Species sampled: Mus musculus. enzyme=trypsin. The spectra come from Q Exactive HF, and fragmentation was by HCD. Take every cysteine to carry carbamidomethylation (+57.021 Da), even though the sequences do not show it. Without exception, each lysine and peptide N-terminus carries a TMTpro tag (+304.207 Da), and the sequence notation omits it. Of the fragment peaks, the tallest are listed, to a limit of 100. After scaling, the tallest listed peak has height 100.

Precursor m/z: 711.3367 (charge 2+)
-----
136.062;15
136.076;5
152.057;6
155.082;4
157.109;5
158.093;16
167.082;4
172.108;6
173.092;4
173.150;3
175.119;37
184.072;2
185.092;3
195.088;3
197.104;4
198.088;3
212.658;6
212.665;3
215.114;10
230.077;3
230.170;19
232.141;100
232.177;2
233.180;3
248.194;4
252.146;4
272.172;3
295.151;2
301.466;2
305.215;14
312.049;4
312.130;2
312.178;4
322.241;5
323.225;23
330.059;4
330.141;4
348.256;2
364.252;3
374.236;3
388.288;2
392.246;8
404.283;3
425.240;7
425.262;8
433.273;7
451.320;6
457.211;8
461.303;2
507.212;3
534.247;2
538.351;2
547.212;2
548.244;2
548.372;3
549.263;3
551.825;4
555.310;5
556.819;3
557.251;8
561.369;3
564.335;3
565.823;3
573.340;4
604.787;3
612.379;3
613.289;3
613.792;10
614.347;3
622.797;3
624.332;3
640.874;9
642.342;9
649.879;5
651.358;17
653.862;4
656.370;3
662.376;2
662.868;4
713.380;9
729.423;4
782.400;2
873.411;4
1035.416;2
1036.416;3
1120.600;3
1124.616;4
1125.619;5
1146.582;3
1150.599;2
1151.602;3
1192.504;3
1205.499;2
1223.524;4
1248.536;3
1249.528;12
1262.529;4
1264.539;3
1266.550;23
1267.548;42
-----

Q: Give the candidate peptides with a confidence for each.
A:
  SYSACTTDGR	0.99

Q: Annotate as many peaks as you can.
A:
- 232.14: y2
- 175.12: y1
- 158.09: y1-NH3
- 305.22: intact tag
- 215.11: y2-NH3
- 642.34: b3
- 713.38: b4
- 392.25: b1
- 157.11: y1-H2O
- 555.31: b2
- 136.08: immonium Y
- 330.14: y3-NH3
- 873.41: b5
- 624.33: b3-H2O
- 364.25: a1
- 549.26: y5
- 614.35: a3

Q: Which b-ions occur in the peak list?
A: b1, b2, b3, b4 and b5.